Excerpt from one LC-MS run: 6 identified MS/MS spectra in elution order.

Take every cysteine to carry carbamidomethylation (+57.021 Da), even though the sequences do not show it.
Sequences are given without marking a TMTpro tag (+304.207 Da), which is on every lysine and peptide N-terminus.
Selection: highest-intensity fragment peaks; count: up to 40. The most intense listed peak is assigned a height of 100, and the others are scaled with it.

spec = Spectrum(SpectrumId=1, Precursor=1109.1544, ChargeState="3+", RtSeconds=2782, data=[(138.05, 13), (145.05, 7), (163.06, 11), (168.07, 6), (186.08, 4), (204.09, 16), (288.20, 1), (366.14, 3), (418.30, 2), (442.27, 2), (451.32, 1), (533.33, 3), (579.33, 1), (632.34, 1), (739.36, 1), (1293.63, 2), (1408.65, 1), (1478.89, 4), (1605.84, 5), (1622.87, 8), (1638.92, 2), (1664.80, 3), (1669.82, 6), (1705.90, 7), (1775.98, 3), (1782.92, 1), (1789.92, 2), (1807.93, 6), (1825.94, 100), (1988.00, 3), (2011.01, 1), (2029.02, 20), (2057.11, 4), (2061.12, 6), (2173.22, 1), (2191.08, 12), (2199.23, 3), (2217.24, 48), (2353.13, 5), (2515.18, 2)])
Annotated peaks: 138.05: HexNAc fragment; 168.07: HexNAc-2H2O; 186.08: HexNAc-H2O; 204.09: HexNAc; 288.20: y2; 366.14: HexHexNAc; 418.30: b1; 533.33: b2; 632.34: y5; 1622.87: Y0; 1825.94: Y1; 2029.02: Y2; 2191.08: Y3; 2353.13: Y4; 2515.18: Y5
Sequences that fit: {"IDSTGN(HexNAc2Hex8)VTNELR": 0.90}
Mods: an N-glycan of composition HexNAc2Hex8 on N6
Calculated mass: 3324.4409 Da
Protein match: Attractin (Atrn, Q99J86)

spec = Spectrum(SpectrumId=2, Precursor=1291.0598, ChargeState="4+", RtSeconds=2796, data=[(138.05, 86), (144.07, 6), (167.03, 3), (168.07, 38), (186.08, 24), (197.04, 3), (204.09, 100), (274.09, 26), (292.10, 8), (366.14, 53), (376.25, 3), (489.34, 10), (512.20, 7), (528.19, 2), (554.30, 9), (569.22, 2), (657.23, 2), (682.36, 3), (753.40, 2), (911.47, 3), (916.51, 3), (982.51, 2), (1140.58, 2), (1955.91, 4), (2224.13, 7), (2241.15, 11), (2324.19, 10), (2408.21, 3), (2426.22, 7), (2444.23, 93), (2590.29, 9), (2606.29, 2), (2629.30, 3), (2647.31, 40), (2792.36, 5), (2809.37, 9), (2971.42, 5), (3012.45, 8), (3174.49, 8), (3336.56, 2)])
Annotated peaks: 138.05: HexNAc fragment; 144.07: HexNAc fragment; 168.07: HexNAc-2H2O; 186.08: HexNAc-H2O; 204.09: HexNAc; 274.09: NeuAc-H2O; 292.10: NeuAc; 366.14: HexHexNAc; 376.25: b1; 489.34: b2; 512.20: HexHexNAcFuc; 528.19: Hex2HexNAc; 554.30: y5; 657.23: HexHexNAcNeuAc; 682.36: y7; 753.40: y8; 911.47: y10; 916.51: b7; 982.51: y11; 1140.58: y13; 2241.15: Y0; 2444.23: Y1; 2590.29: Y1+Fuc; 2647.31: Y2; 2809.37: Y3; 2971.42: Y4
Sequences that fit: {"ALPGGTDN(HexNAc6Hex6Fuc1NeuAc2)ASAASAAGAPGPQR isolated at M+1": 0.90}
Mods: an N-glycan of composition HexNAc6Hex6Fuc1NeuAc2 on N8
Calculated mass: 5159.1889 Da
Protein match: Neuronal pentraxin receptor (Nptxr, O35764)

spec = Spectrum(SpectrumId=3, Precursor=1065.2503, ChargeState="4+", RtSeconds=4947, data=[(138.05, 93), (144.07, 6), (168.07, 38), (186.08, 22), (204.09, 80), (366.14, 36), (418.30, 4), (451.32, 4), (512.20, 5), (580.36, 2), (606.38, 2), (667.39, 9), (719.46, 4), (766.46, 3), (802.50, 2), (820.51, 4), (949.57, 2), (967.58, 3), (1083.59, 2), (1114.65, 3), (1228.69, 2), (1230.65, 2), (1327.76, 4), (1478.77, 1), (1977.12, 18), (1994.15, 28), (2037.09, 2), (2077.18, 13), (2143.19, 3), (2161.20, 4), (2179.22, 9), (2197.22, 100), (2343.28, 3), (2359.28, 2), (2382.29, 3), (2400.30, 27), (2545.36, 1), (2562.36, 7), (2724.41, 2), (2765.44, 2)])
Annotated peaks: 138.05: HexNAc fragment; 144.07: HexNAc fragment; 168.07: HexNAc-2H2O; 186.08: HexNAc-H2O; 204.09: HexNAc; 366.14: HexHexNAc; 418.30: b1; 451.32: y1; 512.20: HexHexNAcFuc; 580.36: y2; 606.38: b3; 667.39: y3; 719.46: b4; 766.46: y4; 802.50: b5-H2O; 820.51: b5; 949.57: b6-H2O; 967.58: b6; 1114.65: b7; 1228.69: b8; 1327.76: b9; 1994.15: Y0; 2197.22: Y1; 2343.28: Y1+Fuc; 2400.30: Y2; 2562.36: Y3; 2724.41: Y4
Sequences that fit: {"ISTLTFFNVSEK, glycosylated (about 2264 Da of glycan, composition uncertain)": 0.90}

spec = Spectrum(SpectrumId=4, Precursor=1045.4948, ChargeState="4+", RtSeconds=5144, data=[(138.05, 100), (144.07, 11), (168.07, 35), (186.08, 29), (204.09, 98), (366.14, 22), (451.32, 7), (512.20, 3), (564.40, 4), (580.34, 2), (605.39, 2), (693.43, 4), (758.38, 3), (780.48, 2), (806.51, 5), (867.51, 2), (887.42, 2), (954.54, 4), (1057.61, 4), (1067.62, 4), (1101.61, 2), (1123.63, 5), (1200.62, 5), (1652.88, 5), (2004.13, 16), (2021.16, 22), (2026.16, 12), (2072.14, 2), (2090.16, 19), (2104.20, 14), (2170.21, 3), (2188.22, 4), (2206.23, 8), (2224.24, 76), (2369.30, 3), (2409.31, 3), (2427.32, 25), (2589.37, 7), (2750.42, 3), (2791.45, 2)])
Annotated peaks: 138.05: HexNAc fragment; 144.07: HexNAc fragment; 168.07: HexNAc-2H2O; 186.08: HexNAc-H2O; 204.09: HexNAc; 366.14: HexHexNAc; 451.32: y1; 564.40: y2; 580.34: b2; 693.43: b3; 780.48: y4; 806.51: b4; 867.51: y5; 954.54: y6; 1067.62: b6; 1101.61: y7; 2021.16: Y0; 2224.24: Y1; 2427.32: Y2; 2589.37: Y3
Sequences that fit: {"FQLLNFSSSELK plus an N-glycan near 2158 Da; its composition is open": 0.90}

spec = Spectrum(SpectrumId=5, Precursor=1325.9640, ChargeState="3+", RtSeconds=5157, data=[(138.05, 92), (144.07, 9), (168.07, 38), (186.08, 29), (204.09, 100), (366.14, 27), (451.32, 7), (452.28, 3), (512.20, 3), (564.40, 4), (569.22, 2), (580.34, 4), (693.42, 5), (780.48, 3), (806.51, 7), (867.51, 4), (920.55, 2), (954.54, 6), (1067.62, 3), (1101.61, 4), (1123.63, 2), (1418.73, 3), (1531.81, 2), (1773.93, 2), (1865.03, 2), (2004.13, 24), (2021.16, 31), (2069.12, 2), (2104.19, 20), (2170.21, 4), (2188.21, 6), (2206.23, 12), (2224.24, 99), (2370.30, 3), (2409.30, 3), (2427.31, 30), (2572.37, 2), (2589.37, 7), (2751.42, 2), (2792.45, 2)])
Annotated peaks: 138.05: HexNAc fragment; 144.07: HexNAc fragment; 168.07: HexNAc-2H2O; 186.08: HexNAc-H2O; 204.09: HexNAc; 366.14: HexHexNAc; 451.32: y1; 452.28: b1; 564.40: y2; 580.34: b2; 693.42: b3; 780.48: y4; 806.51: b4; 867.51: y5; 920.55: b5; 954.54: y6; 1067.62: b6; 1101.61: y7; 2021.16: Y0; 2224.24: Y1; 2427.31: Y2; 2589.37: Y3; 2751.42: Y4
Sequences that fit: {"FQLLNFSSSELK plus an N-glycan near 1955 Da; its composition is open": 0.90}

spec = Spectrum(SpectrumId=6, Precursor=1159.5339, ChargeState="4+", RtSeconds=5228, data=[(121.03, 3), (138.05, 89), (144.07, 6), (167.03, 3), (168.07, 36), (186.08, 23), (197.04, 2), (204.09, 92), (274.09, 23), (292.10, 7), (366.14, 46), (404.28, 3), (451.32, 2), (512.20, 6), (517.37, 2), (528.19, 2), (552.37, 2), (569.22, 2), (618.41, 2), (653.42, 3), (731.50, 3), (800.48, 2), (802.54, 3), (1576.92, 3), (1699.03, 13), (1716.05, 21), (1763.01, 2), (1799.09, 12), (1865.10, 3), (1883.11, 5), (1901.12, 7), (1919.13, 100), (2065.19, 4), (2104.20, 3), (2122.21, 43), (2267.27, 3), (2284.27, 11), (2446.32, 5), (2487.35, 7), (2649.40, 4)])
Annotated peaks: 138.05: HexNAc fragment; 144.07: HexNAc fragment; 168.07: HexNAc-2H2O; 186.08: HexNAc-H2O; 204.09: HexNAc; 274.09: NeuAc-H2O; 292.10: NeuAc; 366.14: HexHexNAc; 404.28: b1; 451.32: y1; 512.20: HexHexNAcFuc; 517.37: b2; 528.19: Hex2HexNAc; 552.37: y2; 618.41: b3; 653.42: y3; 731.50: b4; 800.48: y4; 802.54: b5; 1716.05: Y0; 1919.13: Y1; 2065.19: Y1+Fuc; 2122.21: Y2; 2284.27: Y3; 2446.32: Y4
Sequences that fit: {"VLTLAN(HexNAc6Hex6Fuc1NeuAc2)FTTK": 0.90}
Mods: an N-glycan of composition HexNAc6Hex6Fuc1NeuAc2 on N6
Calculated mass: 4634.0898 Da
Protein match: Thy-1 membrane glycoprotein (Thy1, P01830)

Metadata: Species: Rattus norvegicus. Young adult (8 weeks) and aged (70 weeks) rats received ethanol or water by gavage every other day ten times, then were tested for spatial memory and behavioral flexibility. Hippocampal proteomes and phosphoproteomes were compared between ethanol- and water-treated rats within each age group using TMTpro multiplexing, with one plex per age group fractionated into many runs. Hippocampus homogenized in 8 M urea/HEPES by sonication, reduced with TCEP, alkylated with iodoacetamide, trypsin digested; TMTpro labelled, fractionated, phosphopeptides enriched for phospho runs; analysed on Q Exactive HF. Sample details: material: hippocampus; time: young adult (8 weeks old at start); tmt mix: ethanol gavage and water gavage rats; fraction: 14. Protein digestion was performed with trypsin. Which instrument? Q Exactive HF.